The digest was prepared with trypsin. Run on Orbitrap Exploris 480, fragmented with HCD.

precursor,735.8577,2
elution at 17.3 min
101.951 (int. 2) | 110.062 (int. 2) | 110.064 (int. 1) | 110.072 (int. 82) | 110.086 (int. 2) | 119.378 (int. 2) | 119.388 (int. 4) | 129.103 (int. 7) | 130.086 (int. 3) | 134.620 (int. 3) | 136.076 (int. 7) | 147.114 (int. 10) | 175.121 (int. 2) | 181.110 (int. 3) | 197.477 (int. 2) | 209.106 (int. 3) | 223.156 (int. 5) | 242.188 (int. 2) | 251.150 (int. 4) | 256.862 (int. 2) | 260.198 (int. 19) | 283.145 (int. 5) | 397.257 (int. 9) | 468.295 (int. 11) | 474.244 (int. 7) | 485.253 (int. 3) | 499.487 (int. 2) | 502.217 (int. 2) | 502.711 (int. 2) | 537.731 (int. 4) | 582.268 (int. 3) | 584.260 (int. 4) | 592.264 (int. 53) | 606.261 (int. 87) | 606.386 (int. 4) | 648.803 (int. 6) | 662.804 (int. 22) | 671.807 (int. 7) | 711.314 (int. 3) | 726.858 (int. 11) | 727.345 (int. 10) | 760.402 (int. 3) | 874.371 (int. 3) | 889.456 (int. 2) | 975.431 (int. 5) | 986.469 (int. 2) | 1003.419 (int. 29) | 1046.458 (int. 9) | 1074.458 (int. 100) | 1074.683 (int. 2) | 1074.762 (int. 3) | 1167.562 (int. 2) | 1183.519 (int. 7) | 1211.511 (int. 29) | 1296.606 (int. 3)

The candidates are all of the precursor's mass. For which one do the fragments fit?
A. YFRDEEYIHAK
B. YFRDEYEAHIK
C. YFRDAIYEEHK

Answer: B
b and y ions matched in the spectrum: 9 for A, 15 for B and 4 for C.

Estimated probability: 99%
Peaks accounted for: y(1) 147.114 | y(2) 260.198 | y(3) 397.257 | y(4) 468.295 | y(6) 760.402 | b(4) 582.268 | b(5) 711.314 | b(6) 874.371 | b(7) 1003.419 | b(7) 2+ 502.217 | b(8) 1074.458 | b(8) 2+ 537.731 | b(9) 1211.511 | b(9) 2+ 606.261 | b(10) 2+ 662.804 | y(1)-H2O 129.103 | y(1)-NH3 130.086 | y(2)-H2O 242.188 | y(8)-H2O 986.469 | a(2) 283.145 | a(7) 975.431 | a(8) 1046.458 | a(9) 1183.519 | precursor-H2O 2+ 726.858 | precursor-NH3 2+ 727.345 | int(AH-CO) 181.110 | int(AH) 209.106 | int(HI-CO) 223.156 | int(HI) 251.150 | Imm-H 110.072 | Imm-Y 136.076